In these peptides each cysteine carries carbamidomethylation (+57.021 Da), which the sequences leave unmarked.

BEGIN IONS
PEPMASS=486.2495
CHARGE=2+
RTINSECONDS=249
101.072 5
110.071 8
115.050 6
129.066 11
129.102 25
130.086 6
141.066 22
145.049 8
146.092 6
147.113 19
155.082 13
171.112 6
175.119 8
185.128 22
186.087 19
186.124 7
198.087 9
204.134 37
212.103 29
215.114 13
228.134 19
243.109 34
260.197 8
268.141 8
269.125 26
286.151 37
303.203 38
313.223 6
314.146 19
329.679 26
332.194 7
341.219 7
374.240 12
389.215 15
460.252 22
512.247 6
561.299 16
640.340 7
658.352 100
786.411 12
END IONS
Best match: GGAGAPTAGGGAK (near certain)
Calculated monoisotopic mass: 970.4832 Da | Explained intensity: 57% | Bonds covered: 9 of 12 | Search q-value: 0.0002 | Protein match: adenylate kinase (CHLRE_12g519950v5, A0A2K3D425) | Residues: 2339-2351 | Residues the ladder does not order: G10-A12
What each peak is:
- GA-CO internal, 101.072
- b2, 115.050
- GA internal, 129.066
- y1-H2O, 129.102
- y1-NH3, 130.086
- y1, 147.113
- b3, 186.087
- a4, 215.114
- b4, 243.109
- a5, 286.151
- b5, 314.146
- y8++, 329.679
- y4, 332.194
- y5, 389.215
- y6, 460.252
- b7, 512.247
- y7, 561.299
- y8-H2O, 640.340
- y8, 658.352
- y10, 786.411

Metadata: The sample material stems from Chlamydomonas reinhardtii. Sample conditions: strain: 21gr (CC-1690, mt+); genotype: wild type; material: cilia. Proteolytic enzyme: trypsin. Instrument used: Q Exactive HF. Fragmentation used: HCD.